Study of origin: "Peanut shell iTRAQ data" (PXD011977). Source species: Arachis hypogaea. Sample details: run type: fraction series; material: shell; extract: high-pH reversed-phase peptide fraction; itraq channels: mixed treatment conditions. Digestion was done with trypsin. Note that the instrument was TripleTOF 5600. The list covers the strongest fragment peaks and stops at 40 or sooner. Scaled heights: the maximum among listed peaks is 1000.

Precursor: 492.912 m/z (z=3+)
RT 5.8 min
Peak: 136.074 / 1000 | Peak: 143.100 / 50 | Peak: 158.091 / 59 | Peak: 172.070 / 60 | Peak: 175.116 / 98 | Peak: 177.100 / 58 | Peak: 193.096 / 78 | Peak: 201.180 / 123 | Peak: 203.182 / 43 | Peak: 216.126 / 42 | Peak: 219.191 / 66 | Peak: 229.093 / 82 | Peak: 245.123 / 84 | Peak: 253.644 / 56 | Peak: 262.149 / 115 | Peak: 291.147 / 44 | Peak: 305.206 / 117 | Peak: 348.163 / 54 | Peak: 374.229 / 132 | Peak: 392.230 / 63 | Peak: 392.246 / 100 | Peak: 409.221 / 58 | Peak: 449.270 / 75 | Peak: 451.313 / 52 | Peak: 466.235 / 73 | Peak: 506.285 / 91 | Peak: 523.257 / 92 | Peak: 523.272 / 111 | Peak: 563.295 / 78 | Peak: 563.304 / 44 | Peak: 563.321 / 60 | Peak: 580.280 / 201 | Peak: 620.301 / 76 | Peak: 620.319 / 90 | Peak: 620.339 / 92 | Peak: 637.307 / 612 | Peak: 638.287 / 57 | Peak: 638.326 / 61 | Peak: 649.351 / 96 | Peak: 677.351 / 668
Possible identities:
#1 (itraq8)-SGGGGGYGGGGFSR [firm, 99%]
Theoretical neutral mass: 1475.7060 Da
Bond coverage: 13 of 13
Precursor neutral mass: 1475.714 Da
Annotation: 136.074 (immonium Y); 677.351 (b6); 637.307 (y7); 580.280 (y6); 262.149 (y2); 392.246 (b1); 175.116 (y1); 649.351 (a6); 523.257 (y5); 620.339 (b5); 506.285 (b3); 245.123 (y2-NH3); 229.093 (int GGGG); 449.270 (b2); 466.235 (y4); 172.070 (int GGG); 158.091 (y1-NH3); 409.221 (y3); 563.304 (b4)